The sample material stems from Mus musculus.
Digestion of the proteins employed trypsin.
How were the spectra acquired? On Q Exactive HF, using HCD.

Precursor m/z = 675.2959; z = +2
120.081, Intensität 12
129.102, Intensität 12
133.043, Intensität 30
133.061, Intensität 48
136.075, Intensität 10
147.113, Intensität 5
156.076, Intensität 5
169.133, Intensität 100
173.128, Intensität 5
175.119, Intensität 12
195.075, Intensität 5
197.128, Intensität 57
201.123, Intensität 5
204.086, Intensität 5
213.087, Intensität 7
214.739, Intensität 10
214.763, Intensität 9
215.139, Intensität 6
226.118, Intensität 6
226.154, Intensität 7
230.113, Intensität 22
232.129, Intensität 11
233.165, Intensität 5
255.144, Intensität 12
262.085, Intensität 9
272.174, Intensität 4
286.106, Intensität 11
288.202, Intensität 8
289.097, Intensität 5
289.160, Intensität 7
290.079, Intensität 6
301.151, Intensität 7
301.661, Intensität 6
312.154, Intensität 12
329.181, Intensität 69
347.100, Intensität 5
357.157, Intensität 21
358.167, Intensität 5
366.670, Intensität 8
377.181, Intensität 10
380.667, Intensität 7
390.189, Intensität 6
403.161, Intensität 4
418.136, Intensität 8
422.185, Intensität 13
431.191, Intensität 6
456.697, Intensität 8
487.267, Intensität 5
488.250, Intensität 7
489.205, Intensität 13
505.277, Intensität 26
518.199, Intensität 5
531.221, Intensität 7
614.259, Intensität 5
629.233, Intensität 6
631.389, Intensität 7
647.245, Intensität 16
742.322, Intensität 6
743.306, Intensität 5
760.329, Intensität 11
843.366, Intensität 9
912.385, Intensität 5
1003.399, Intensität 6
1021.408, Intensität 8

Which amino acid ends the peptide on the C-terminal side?
That is asparagine (N).

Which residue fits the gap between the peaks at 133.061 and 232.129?
The gap amounts to 99.068; the matching residue is valine (V) at residue mass 99.068.

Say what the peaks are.
133.061 y1 | 232.129 y2 | 329.181 y3 | 230.113 b2 | 301.151 b3 | 358.167 b4 | 518.199 b5 | 647.245 b6 | 760.329 b7 | 1021.408 b9 | 312.154 y3-NH3 | 213.087 b2-NH3 | 629.233 b6-H2O | 742.322 b7-H2O | 743.306 b7-NH3 | 843.366 b8-H2O | 1003.399 b9-H2O | 289.097 internal-AGC[Carbamidomethyl] | 347.100 internal-GC[Carbamidomethyl]E | 357.157 internal-C[Carbamidomethyl]PV | 403.161 internal-C[Carbamidomethyl]EI | 418.136 internal-AGC[Carbamidomethyl]E | 133.043 imm C(cam)

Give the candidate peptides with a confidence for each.
TQAGC[Carbamidomethyl]EITC[Carbamidomethyl]PVN
Estimated probability: 99%

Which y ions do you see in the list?
y1, y2 and y3.